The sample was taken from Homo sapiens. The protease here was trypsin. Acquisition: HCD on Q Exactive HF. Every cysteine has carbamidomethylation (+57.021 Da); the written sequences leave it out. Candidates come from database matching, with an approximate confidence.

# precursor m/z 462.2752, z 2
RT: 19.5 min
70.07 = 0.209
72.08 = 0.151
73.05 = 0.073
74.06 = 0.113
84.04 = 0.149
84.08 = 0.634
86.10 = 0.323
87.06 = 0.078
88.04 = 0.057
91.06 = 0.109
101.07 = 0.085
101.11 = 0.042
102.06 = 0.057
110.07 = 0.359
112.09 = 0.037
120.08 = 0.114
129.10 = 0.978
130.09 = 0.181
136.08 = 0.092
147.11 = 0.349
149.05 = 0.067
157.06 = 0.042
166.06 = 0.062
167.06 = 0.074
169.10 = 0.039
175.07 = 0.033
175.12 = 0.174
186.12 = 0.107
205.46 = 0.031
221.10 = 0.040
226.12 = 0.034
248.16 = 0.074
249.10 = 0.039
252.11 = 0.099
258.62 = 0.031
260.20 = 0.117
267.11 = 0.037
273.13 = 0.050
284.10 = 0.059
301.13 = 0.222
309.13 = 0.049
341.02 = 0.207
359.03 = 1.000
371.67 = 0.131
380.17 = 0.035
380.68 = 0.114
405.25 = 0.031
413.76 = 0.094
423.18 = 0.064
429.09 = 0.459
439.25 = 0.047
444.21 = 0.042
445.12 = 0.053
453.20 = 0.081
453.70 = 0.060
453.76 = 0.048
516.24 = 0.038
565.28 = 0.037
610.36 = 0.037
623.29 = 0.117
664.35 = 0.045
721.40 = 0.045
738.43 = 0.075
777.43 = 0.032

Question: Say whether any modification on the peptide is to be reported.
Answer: No modification to report.

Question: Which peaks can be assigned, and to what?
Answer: y1+ +K (147.11) | y2+ +L (260.20) | y5+ +NHV (610.36) | y6+ +Q (738.43) | b2+ +GK (186.12) | b5+ +QNH (565.28) | b6+ +V (664.35) | b7+ +L (777.43) | y1-H2O+ (129.10) | y1-NH3+ (130.09) | y6-NH3+ (721.40) | b2-NH3+ (169.10) | p-NH3++ (453.76) | QNH internal (380.17) | imm. V (72.08) | imm. Q-NH3 (84.04) | imm. K-NH3 (84.08) | imm. L/I (86.10) | imm. N (87.06) | imm. Q (101.07) | imm. K (101.11) | imm. H (110.07)

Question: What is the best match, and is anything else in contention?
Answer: GKQNHVLK
Estimated confidence: confident
Also possible: -

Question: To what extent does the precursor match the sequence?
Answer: Theoretical m/z = 462.2747, thus error = +1.1 ppm.

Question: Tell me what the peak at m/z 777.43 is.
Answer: At m/z 777.43: b7+, corresponding to the first 7 residues (GKQNHVL), charge 1+.

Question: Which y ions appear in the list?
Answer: y1, y2, y5 and y6.